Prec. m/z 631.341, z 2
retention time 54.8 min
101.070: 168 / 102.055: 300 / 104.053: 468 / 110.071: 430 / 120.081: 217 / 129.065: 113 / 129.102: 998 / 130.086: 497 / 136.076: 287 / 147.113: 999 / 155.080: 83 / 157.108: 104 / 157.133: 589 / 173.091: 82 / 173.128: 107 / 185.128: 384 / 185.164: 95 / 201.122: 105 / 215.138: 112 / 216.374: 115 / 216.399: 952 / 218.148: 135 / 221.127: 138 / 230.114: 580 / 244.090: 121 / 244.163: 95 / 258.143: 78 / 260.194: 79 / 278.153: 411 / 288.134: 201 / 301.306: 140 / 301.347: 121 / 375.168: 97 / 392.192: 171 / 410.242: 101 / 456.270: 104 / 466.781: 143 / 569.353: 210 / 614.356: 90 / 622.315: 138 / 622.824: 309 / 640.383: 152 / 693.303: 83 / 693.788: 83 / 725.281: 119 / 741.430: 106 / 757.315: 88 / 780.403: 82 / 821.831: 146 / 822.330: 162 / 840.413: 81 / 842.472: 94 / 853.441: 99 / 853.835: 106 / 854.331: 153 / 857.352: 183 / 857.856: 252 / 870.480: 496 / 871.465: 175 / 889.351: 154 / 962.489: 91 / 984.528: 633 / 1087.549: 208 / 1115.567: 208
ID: RWIIATENMK (99%)
PTMs: none; Elemental formula: C56H92N16O15S; Explained intensity: 44%; Cleavages seen: 7 of 9; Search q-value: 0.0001; Protein's organism: Mus musculus
Explained peaks: imm(E) 102.06; imm(M) 104.05; y1-H2O 129.10; y1-NH3 130.09; y1 147.11; y2 278.15; y3-NH3 375.17; y3 392.19; b3 456.27; b4 569.35; p-NH3 2+ 622.82; b5 640.38; b6 741.43; b7-NH3 853.44; b7 870.48; b8 984.53; y9-H2O 1087.55; b9 1115.57

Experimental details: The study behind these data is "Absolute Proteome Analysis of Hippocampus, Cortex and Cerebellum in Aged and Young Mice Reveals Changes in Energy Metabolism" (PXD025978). The material is from Mus musculus. The sample: strain: C57BL/10J; extract: SDS lysate, MED FASP LysC and trypsin digest. Proteolysis was carried out with trypsin. Instrument: Q Exactive HF; fragmentation: HCD.